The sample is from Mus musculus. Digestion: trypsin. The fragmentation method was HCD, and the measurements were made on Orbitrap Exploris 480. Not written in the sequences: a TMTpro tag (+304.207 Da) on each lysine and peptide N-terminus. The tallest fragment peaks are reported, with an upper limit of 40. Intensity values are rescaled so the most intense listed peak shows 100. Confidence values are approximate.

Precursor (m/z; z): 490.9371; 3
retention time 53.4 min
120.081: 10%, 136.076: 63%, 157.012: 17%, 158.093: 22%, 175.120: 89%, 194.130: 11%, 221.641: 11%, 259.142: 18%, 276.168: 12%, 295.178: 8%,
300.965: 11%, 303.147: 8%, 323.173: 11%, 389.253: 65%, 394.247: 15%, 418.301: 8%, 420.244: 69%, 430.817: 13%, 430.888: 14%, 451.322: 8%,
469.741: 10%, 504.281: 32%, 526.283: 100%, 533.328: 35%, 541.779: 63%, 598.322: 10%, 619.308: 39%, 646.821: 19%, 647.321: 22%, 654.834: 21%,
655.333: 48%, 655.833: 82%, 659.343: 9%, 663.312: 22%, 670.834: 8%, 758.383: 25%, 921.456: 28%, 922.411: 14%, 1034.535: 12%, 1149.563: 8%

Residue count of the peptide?
Number of residues: 9.

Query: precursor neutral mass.
M = (m/z − 1.00728) × 3 = 1469.789 Da.

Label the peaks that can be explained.
imm. Y 136.076, y1-17 158.093, y1 175.120, y2-17 259.142, y2 276.168, y3 389.253, b1 420.244, y7^2+ 469.741, y4 504.281, y8^2+ 526.283, b2 533.328, b6^2+ 541.779, b7^2+ 598.322, y5 619.308, y6-17 758.383, y7-17 921.456, y8-17 1034.535

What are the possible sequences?
DIYRDDITR
Confidence: 99%

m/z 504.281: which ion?
The peak at m/z 504.281 comes from y4, that is, the last 4 residues (DITR), charge 1+.

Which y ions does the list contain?
y1, y2, y3, y4, y5, y7 and y8.

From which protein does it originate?
Msx2-interacting protein (Spen, Q62504), residues 218 to 226.

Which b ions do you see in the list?
b1, b2, b6 and b7.